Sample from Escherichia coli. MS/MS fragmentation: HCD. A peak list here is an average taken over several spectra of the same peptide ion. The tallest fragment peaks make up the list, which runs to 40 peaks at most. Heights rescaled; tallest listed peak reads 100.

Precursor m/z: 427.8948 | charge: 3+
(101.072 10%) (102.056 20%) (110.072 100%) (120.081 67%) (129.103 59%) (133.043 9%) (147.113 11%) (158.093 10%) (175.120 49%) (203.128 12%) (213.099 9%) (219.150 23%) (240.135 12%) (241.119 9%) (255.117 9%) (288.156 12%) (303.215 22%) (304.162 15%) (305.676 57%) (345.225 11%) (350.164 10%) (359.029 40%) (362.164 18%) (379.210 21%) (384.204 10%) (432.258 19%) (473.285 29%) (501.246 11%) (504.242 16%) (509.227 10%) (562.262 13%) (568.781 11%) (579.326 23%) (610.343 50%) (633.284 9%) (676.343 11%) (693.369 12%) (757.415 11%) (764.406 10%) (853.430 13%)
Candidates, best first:
#1 KQFNANFEKR [99%]
Formula: C57H88N18O16
Share of listed intensity explained: 33%
Bond coverage: 6 of 9
Protein: Periplasmic chaperone Spy (spy, P77754)
Location: 136-145
Residues whose order the peaks leave open: K1-N4
Fragment matches:
101.07 → immonium Q
102.06 → immonium E
120.08 → b2-H2O++
158.09 → y1-NH3+
175.12 → y1+
240.14 → b2-NH3+
303.22 → y2+
432.26 → y3+
501.25 → b4-NH3+
568.78 → y9-NH3++
579.33 → y4+
676.34 → y5-NH3+
693.37 → y5+
764.41 → y6+